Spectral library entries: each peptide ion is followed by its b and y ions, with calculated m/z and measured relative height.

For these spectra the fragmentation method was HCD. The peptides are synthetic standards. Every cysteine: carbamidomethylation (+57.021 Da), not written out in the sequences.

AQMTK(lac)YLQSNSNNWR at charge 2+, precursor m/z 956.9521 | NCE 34
175.12	33	y1
200.10	54	b2
331.14	6	b3
361.20	12	y2
432.19	5	b4
475.24	6	y3
562.28	10	b9^2+
589.28	6	y4
632.31	6	b5
676.32	15	y5
790.36	21	y6
877.39	61	y7
1005.45	61	y8
1118.53	72	y9
1281.60	100	y10
1481.71	27	y11
1582.76	22	y12
1713.80	15	y13

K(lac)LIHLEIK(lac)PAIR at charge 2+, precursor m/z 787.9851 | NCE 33
175.12	26	y1
314.21	44	b2
427.29	27	b3
456.29	42	y4
564.35	29	b4
574.84	64	y9^2+
631.39	13	y10^2+
656.41	24	y5
677.43	13	b5
687.93	4	y11^2+
769.49	35	y6
806.48	17	b6
898.54	92	y7
919.56	8	b7
1011.62	100	y8
1119.68	9	b8
1148.68	81	y9
1261.76	25	y10

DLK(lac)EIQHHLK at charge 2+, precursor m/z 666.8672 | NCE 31
147.11	100	y1
229.12	26	b2
260.20	95	y2
397.26	8	y3
429.23	31	b3
537.27	3	b8^2+
552.81	43	y8^2+
558.28	10	b4
593.81	2	b9^2+
609.35	17	y9^2+
662.37	3	y5
775.46	13	y6
904.50	23	y7
1073.54	9	b8
1104.62	8	y8

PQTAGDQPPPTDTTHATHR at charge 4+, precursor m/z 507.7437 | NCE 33
175.12	11	y1
226.12	15	b2
311.16	7	y5^2+
312.18	3	y2
327.17	11	b3
379.52	3	y10^3+
398.20	7	b4
411.87	20	y11^3+
412.21	15	y7^2+
413.23	6	y3
444.22	15	y12^3+
455.22	7	b5
469.73	4	y8^2+
484.26	11	y4
520.25	8	y9^2+
525.25	4	y14^3+
568.78	55	y10^2+
570.25	21	b6
617.30	100	y11^2+
621.32	12	y5
665.83	22	y12^2+
698.31	13	b7
722.37	5	y6
823.42	10	y7
938.44	7	y8
1039.49	6	y9
1136.54	15	y10

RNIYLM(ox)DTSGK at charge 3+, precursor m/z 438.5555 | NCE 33
136.08	2	b2^2+
147.11	22	y1
204.13	34	y2
254.12	3	y5^2+
271.15	30	b2
274.15	1	b4^2+
291.17	28	y3
384.18	2	y7^2+
384.24	100	b3
392.21	27	y4
507.24	23	y5
547.30	81	b4
654.28	21	y6
660.38	31	b5
767.36	6	y7
807.42	1	b6

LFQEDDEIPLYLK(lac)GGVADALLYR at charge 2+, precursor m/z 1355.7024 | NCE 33
175.12	18	y1
261.16	10	b2
338.18	12	y2
389.22	14	b3
451.27	11	y3
518.26	8	b4
564.35	7	y4
633.29	6	b5
635.39	64	y5
748.31	9	b6
750.41	10	y6
821.45	15	y7
860.99	1	y15^2+
877.36	17	b7
920.52	3	y8
977.54	11	y9
990.44	6	b8
1034.56	55	y10
1234.68	33	y11
1347.76	26	y12
1510.83	17	y13
1623.91	3	y14
1720.96	100	y15
1834.05	3	y16

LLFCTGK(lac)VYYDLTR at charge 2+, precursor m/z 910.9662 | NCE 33
175.12	100	y1
227.18	56	b2
504.28	31	y4
830.40	25	y6
929.47	37	y7
1186.61	28	y9
1287.66	39	y10

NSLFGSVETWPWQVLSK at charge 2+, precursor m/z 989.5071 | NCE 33
147.11	11	y1
202.08	30	b2
234.14	15	y2
315.17	60	b3
347.23	16	y3
446.30	14	y4
462.23	4	b4
574.36	14	y5
760.44	6	y6
857.49	100	y7
1043.57	25	y8
1144.61	17	y9
1273.66	21	y10
1372.73	8	y11
1459.76	10	y12
1516.78	21	y13
1663.85	9	y14

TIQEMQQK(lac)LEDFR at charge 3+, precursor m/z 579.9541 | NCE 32
175.12	78	y1
215.14	55	b2
219.11	4	y3^2+
322.19	100	y2
343.20	36	b3
437.21	18	y3
472.24	25	b4
530.26	5	b8^2+
566.26	41	y4
603.28	9	b5
679.34	79	y5
698.33	4	y10^2+
879.46	23	y6
1007.52	13	y7

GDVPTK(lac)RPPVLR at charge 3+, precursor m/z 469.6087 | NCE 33
173.06	4	b2
175.12	12	y1
272.12	2	b3
288.20	1	y2
291.19	1	y5^2+
369.18	1	b4
369.24	1	y6^2+
387.27	1	y3
469.30	7	y7^2+
484.32	2	y4
519.82	30	y8^2+
568.35	100	y9^2+
581.38	14	y5
617.89	7	y10^2+
937.59	1	y7

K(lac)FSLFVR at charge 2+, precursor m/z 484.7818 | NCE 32
175.12	19	y1
274.19	5	y2
348.19	15	b2
421.26	12	y3
435.22	12	b3
534.34	13	y4
548.31	1	b4
621.37	100	y5
695.38	1	b5
768.44	43	y6

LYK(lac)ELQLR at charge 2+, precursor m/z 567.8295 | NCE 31
175.12	28	y1
265.18	1	y4^2+
277.15	11	b2
288.20	10	y2
416.26	17	y3
429.76	20	y6^2+
477.27	13	b3
480.77	1	b7^2+
511.29	23	y7^2+
529.35	32	y4
606.31	3	b4
658.39	77	y5
719.40	3	b5
847.46	2	b6
858.50	100	y6
1021.57	20	y7

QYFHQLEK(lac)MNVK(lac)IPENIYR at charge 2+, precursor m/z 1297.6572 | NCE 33
175.12	19	y1
338.18	6	y2
565.31	14	y4
576.26	22	b4
659.36	14	y10^2+
791.40	100	y6
904.49	16	y7
1104.60	14	y8
1210.60	5	b18^2+
1317.72	7	y10
1803.91	7	b13

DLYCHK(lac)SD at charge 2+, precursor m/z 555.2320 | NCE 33
134.04	29	y1
221.08	34	y2
229.12	87	b2
421.19	25	y3
558.25	100	y4